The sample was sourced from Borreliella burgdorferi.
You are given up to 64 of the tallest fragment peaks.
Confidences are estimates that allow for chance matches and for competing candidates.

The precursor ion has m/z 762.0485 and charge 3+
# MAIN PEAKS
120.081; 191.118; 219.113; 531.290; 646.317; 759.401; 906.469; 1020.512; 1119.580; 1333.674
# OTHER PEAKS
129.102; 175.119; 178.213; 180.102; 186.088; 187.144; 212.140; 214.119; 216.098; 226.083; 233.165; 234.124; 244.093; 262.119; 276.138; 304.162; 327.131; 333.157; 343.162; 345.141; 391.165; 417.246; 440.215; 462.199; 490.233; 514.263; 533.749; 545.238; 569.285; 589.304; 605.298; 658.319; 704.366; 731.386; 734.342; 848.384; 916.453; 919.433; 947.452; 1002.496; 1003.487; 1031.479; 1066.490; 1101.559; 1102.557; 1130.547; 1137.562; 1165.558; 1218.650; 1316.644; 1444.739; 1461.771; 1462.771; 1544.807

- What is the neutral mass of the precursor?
  The expression (m/z − 1.00728) × 3 evaluates to 2283.124 Da.

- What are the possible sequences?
  FANETIM(+15.99)KDVVNFLDNLER
Posterior probability: 99%

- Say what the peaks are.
  immonium F	120.08
y1	175.12
internal-AN	186.09
a2	191.12
internal-VN	214.12
internal-NE-CO	216.10
b2	219.11
internal-NE-H2O	226.08
internal-NF-CO	234.12
internal-NE	244.09
internal-NF	262.12
internal-M(+15.99)K	276.14
y2	304.16
internal-NET-H2O	327.13
b3	333.16
internal-LDN	343.16
internal-NET	345.14
internal-M(+15.99)KD	391.17
y3	417.25
b4	462.20
internal-M(+15.99)KDV	490.23
y4-NH3	514.26
y4	531.29
b9^2+	533.75
b5-H2O	545.24
y5	646.32
b6-H2O	658.32
y12^2+	731.39
y6	759.40
y7	906.47
y8-H2O	1002.50
y8-NH3	1003.49
y8	1020.51
b9	1066.49
b10-CH4SO	1101.56
y9-NH3	1102.56
y9	1119.58
a10	1137.56
b10	1165.56
y10	1218.65
y11-NH3	1316.64
y11	1333.67
y12-NH3	1444.74
y12	1461.77
y12 13C	1462.77
y13-CH4SO	1544.81

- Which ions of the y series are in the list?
  y1, y2, y3, y4, y5, y6, y7, y8, y9, y10, y11 and y12.

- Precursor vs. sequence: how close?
  Error +1.4 ppm vs. calculated m/z 762.0475.

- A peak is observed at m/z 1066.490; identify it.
  It is b9 at m/z 1066.490: the first 9 residues (FANETIMKD), charge 1+.